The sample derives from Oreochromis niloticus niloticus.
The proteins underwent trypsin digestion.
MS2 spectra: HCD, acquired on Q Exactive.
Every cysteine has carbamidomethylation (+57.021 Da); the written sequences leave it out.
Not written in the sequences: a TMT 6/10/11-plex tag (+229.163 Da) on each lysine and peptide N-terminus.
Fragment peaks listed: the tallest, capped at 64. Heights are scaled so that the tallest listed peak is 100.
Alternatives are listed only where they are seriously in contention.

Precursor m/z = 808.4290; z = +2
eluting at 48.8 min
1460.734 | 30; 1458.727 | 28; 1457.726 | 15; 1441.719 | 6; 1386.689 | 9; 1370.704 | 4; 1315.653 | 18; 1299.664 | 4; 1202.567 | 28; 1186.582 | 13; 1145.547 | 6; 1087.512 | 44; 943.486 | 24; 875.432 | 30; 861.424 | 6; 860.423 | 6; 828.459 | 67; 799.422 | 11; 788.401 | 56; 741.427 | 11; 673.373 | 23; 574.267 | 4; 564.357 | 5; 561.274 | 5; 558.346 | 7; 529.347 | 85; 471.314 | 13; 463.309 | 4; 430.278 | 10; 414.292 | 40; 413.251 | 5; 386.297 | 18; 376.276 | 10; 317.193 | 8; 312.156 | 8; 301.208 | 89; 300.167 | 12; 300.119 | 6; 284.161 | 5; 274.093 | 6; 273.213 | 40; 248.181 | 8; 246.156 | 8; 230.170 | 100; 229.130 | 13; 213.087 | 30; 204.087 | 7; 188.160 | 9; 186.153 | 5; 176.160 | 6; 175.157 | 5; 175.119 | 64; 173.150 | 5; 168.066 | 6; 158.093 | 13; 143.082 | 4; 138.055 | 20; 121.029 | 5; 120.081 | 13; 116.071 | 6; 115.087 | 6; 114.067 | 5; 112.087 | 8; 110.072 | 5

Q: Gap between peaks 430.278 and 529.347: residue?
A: That is a gap of 99.069, so it matches valine (V) (residue mass 99.068).

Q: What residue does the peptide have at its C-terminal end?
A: Arginine, R.

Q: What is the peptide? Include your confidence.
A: AIGSDDSPDVLAAR [almost certain, 99%]

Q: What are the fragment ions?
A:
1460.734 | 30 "?"; 1458.727 | 28 "?"; 1457.726 | 15 "?"; 1441.719 | 6 "?"; 1386.689 | 9 "?"; 1370.704 | 4 "b_12"; 1315.653 | 18 "y_13"; 1299.664 | 4 "b_11"; 1202.567 | 28 "y_12"; 1186.582 | 13 "b_10"; 1145.547 | 6 "y_11"; 1087.512 | 44 "b_9"; 943.486 | 24 "y_9"; 875.432 | 30 "b_7"; 861.424 | 6 "?"; 860.423 | 6 "?"; 828.459 | 67 "y_8"; 799.422 | 11 "parent-H2O++"; 788.401 | 56 "b_6"; 741.427 | 11 "y_7"; 673.373 | 23 "b_5"; 574.267 | 4 "?"; 564.357 | 5 "?"; 561.274 | 5 "?"; 558.346 | 7 "b_4"; 529.347 | 85 "y_5"; 471.314 | 13 "b_3"; 463.309 | 4 "?"; 430.278 | 10 "y_4"; 414.292 | 40 "b_2"; 413.251 | 5 "y_4-NH3"; 386.297 | 18 "a_2"; 376.276 | 10 "?"; 317.193 | 8 "y_3"; 312.156 | 8 "int PDV"; 301.208 | 89 "b_1"; 300.167 | 12 "y_3-NH3"; 300.119 | 6 "int DSP"; 284.161 | 5 "?"; 274.093 | 6 "?"; 273.213 | 40 "a_1"; 248.181 | 8 "?"; 246.156 | 8 "y_2"; 230.170 | 100 "cleaved tag"; 229.130 | 13 "y_2-NH3"; 213.087 | 30 "int PD"; 204.087 | 7 "?"; 188.160 | 9 "?"; 186.153 | 5 "?"; 176.160 | 6 "?"; 175.157 | 5 "?"; 175.119 | 64 "y_1"; 173.150 | 5 "?"; 168.066 | 6 "?"; 158.093 | 13 "y_1-NH3"; 143.082 | 4 "int AA"; 138.055 | 20 "?"; 121.029 | 5 "?"; 120.081 | 13 "?"; 116.071 | 6 "?"; 115.087 | 6 "int AA-CO"; 114.067 | 5 "?"; 112.087 | 8 "imm R-NH3"; 110.072 | 5 "?"

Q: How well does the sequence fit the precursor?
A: Calc. m/z 808.4281, error +1.1 ppm.

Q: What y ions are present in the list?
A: y1, y2, y3, y4, y5, y7, y8, y9, y11, y12 and y13.

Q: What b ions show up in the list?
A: b1, b2, b3, b4, b5, b6, b7, b9, b10, b11 and b12.